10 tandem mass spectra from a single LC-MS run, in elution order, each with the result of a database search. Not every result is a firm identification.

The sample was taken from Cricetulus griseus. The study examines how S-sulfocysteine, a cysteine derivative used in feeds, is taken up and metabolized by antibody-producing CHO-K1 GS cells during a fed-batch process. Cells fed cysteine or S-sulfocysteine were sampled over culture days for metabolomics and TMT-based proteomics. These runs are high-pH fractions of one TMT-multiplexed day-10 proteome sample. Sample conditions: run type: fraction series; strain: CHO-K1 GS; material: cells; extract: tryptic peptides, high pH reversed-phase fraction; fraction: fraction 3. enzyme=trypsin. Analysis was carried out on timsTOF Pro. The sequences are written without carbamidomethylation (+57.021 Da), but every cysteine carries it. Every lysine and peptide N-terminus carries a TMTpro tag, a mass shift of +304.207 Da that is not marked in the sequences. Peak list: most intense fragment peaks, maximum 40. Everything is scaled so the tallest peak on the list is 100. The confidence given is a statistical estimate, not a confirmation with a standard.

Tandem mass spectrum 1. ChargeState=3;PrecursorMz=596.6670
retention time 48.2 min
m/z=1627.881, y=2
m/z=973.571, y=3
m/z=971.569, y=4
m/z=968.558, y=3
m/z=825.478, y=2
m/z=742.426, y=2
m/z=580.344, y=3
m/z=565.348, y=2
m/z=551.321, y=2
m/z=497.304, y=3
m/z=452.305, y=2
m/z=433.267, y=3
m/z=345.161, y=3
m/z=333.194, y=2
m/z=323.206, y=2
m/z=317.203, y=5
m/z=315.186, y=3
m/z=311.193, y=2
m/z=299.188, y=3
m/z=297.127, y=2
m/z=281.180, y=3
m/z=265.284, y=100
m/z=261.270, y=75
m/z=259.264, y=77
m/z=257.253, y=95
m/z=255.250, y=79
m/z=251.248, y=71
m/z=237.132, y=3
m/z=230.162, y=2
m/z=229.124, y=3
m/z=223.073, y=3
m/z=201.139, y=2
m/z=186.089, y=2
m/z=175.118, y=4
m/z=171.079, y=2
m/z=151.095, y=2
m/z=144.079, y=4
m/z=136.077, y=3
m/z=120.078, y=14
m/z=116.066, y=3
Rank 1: QFSQQEEKR
How sure: 90%
Other possibilities: none close
Interpreted peaks: immonium F = 120.08; y1 = 175.12; b2 = 580.34; b1 = 433.27

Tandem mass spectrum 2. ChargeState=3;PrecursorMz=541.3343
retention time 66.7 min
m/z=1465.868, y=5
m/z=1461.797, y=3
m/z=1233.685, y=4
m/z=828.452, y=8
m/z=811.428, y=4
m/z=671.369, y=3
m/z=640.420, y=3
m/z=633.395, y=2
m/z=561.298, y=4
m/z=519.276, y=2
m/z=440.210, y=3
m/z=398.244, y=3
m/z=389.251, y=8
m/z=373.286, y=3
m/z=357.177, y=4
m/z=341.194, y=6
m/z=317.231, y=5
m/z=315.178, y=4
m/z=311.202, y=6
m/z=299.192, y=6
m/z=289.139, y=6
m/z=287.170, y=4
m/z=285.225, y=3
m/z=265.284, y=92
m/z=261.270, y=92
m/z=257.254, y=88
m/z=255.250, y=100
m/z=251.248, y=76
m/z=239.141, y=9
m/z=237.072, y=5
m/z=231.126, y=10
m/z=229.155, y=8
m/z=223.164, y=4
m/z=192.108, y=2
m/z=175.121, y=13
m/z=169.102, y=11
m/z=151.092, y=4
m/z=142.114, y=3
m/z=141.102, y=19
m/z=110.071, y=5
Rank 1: GKPAVGDTLR
How sure: 90%
Other possibilities: none close
Interpreted peaks: y1 = 175.12; y8 = 828.45; y3 = 389.25; y8-NH3 = 811.43; y5 = 561.30

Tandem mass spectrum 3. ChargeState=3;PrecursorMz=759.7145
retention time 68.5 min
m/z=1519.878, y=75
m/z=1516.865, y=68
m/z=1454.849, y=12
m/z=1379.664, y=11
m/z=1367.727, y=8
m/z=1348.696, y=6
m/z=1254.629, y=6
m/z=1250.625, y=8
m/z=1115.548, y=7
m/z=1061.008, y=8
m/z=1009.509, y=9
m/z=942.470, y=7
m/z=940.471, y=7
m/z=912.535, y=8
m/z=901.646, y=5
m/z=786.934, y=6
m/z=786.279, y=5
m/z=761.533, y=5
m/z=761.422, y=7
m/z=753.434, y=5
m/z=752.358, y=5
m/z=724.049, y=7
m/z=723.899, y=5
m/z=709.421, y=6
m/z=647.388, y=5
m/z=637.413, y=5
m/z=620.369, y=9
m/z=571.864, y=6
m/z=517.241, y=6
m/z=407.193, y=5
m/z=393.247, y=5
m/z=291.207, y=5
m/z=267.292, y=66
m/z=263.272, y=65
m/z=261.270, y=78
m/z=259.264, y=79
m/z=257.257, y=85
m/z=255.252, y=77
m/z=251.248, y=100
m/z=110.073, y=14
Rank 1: FVSAACSHSQDTACK
How sure: 90%
Other possibilities: none close
Interpreted peaks: immonium H = 110.07; b10 = 1379.66; b3-H2O = 620.37; b7-H2O = 1009.51; y8 = 1250.63; b6 = 940.47; b4 = 709.42

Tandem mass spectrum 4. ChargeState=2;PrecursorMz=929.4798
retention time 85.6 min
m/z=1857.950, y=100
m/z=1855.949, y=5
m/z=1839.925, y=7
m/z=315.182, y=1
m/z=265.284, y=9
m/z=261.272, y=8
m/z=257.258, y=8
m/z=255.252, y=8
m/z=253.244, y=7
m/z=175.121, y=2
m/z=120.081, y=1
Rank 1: NQNTGFNNAAFISR
How sure: 60%
Other possibilities: none of these (prob. 40%)
Interpreted peaks: precursor = 1857.95; y1 = 175.12; immonium F = 120.08

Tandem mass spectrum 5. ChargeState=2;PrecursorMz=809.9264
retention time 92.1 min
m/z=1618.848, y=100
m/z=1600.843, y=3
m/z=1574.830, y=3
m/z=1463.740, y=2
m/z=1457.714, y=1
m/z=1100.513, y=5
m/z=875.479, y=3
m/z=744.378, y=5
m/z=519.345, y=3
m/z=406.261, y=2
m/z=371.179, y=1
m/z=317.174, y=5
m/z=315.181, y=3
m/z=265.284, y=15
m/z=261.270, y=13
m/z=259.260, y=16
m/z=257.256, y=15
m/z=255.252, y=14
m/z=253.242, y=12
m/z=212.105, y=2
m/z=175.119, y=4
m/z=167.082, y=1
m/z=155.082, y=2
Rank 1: TLPGSDWTPNAR
How sure: 90%
Other possibilities: none close
Interpreted peaks: precursor = 1618.85; y10 = 1100.51; y6 = 744.38; y1 = 175.12; b2 = 519.35; b6 = 875.48; b1 = 406.26

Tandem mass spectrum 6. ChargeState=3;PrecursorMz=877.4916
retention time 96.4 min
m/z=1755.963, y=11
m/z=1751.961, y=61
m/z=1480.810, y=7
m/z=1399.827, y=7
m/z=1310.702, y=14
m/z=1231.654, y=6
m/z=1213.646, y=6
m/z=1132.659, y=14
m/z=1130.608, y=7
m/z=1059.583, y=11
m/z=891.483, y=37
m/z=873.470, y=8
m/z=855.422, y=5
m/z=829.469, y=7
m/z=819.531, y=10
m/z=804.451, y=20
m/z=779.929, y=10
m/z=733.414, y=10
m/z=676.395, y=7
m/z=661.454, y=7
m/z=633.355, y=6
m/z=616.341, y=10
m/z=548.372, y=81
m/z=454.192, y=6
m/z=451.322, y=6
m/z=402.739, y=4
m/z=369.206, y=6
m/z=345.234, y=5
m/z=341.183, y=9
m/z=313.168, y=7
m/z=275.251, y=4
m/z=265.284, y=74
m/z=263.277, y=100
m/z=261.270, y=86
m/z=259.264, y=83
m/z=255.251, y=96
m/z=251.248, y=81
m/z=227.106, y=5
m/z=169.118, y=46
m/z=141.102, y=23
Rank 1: AASAAGASPAATPVAPESGTIPK
How sure: 99%
Other possibilities: none close
Interpreted peaks: y2 = 548.37; b8 = 891.48; b7 = 804.45; y8 = 1132.66; b13-H2O = 1310.70; b10 = 1059.58; b6 = 733.41; y5 = 819.53; int. PAAT = 341.18; b8-H2O = 873.47; b15-H2O = 1480.81; y11 = 1399.83; b5 = 676.40; b11 = 1130.61; y3 = 661.45; b12 = 1231.65; y1 = 451.32; b12-H2O = 1213.65

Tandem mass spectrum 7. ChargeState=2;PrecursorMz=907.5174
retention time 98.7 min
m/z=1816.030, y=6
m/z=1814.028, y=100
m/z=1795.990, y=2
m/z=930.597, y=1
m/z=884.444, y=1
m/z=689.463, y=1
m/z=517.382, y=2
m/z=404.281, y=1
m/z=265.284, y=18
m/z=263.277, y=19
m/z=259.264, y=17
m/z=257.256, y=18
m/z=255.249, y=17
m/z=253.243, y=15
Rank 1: VIATLQCSGEK
How sure: 90%
Other possibilities: none close
Interpreted peaks: precursor = 1814.03; b4 = 689.46; b6 = 930.60; b1 = 404.28; y5 = 884.44

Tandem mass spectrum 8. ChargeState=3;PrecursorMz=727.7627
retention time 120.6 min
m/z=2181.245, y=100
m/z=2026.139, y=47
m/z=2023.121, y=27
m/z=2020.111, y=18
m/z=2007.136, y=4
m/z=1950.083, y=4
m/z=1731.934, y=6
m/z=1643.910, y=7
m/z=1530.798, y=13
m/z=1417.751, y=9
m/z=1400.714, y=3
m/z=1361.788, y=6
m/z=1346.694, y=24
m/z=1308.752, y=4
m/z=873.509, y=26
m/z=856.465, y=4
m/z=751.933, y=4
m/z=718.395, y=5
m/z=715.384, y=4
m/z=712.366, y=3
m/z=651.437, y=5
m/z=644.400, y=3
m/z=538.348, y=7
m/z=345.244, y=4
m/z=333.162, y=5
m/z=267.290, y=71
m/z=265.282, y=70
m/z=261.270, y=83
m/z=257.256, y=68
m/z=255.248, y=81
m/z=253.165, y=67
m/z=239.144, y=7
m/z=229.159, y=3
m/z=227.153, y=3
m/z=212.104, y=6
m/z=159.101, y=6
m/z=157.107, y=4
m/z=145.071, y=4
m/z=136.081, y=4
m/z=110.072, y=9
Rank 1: SLRPDPNFDALISK
How sure: 90%
Other possibilities: none close
Interpreted peaks: precursor = 2181.25; b5 = 873.51; b9 = 1346.69; b11 = 1530.80; b10 = 1417.75; y2 = 538.35; b12 = 1643.91; y3 = 651.44; y9 = 1308.75; b3-NH3 = 644.40; b10-NH3 = 1400.71

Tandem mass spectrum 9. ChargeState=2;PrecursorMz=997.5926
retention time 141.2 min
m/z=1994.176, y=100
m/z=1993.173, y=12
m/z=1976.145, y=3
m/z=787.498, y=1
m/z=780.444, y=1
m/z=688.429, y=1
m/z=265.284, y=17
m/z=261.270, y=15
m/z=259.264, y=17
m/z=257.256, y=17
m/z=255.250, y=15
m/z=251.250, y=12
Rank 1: GVNLVLNSLAEEK
How sure: 90%
Other possibilities: none close
Interpreted peaks: precursor = 1994.18; b5 = 787.50; b4 = 688.43; y4 = 780.44

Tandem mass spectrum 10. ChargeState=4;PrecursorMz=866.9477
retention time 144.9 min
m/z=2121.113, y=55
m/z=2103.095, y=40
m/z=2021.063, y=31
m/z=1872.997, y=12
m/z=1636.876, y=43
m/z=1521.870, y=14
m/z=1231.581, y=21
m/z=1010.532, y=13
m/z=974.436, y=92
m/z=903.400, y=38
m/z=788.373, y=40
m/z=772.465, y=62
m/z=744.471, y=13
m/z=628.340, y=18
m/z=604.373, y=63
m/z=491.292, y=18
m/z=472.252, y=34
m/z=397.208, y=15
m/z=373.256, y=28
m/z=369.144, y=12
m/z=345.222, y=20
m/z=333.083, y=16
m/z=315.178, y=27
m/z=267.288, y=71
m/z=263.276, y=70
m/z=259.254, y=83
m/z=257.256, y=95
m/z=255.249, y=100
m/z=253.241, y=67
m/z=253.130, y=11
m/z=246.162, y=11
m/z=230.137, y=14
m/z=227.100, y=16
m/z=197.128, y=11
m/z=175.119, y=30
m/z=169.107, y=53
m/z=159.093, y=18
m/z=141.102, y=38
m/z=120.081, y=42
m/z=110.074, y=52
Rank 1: WLPAPATFPVHDPASGATLGTVADCGVPEAR
How sure: 90%
Other possibilities: none close
Interpreted peaks: y9 = 974.44; b2 = 604.37; b4 = 772.47; b18 = 2121.11; immonium H = 110.07; b12 = 1636.88; immonium F = 120.08; b18-H2O = 2103.10; y7 = 788.37; y8 = 903.40; y4 = 472.25; y1 = 175.12; y12 = 1231.58; y6 = 628.34; immonium W = 159.09; b1 = 491.29; int. VPEA = 397.21; b11 = 1521.87; a4 = 744.47; b17^2 = 1010.53; int. PV = 197.13